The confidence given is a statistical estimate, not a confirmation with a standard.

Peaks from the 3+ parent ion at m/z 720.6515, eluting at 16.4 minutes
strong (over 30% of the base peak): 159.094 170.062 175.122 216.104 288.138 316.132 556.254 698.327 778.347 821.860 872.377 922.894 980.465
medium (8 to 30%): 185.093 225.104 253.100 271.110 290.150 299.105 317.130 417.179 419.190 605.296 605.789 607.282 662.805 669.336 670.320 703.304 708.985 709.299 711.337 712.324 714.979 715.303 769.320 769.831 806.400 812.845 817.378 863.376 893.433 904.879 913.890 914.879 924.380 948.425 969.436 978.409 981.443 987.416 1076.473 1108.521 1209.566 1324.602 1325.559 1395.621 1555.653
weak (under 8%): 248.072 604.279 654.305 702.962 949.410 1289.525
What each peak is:
  175.122 y1
  290.150 y2
  419.190 y3
  556.254 y4
  669.336 y5
  806.400 y6
  893.433 y7
  980.465 y8
  1108.521 y9
  1209.566 y10
  605.296 y10(2+)
  1324.602 y11
  662.805 y11(2+)
  1395.621 y12
  698.327 y12(2+)
  1555.653 y13
  778.347 y13(2+)
  821.860 y14(2+)
  872.377 y15(2+)
  922.894 y16(2+)
  987.416 y17(2+)
  316.132 b2
  417.179 b3
  769.320 y13-H2O(2+)
  769.831 y13-NH3(2+)
  812.845 y14-H2O(2+)
  863.376 y15-H2O(2+)
  913.890 y16-H2O(2+)
  978.409 y17-H2O(2+)
  288.138 a2
  714.979 precursor-NH3(3+)
  248.072 internal SC[Carbamidomethyl]
  159.094 imm W
Best candidate: WETTSC[Carbamidomethyl]ADTQSSHLHEDR [99%]
Calculated monoisotopic mass: 2158.8974 Da
Matched intensity: 68%
Cleavages seen: 17 of 17
Source protein: Tapasin-related protein (TAPBPL, Q9BX59)
Protein positions: 443-460
Order taken from the database: none

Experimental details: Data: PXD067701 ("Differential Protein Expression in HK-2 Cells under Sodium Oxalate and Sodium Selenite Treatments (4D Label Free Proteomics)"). Taxon: Homo sapiens. Sample conditions: strain: HK-2; material: cells; treatment: sodium oxalate. Proteolytic enzyme: trypsin. Data were collected with HCD fragmentation on Q Exactive.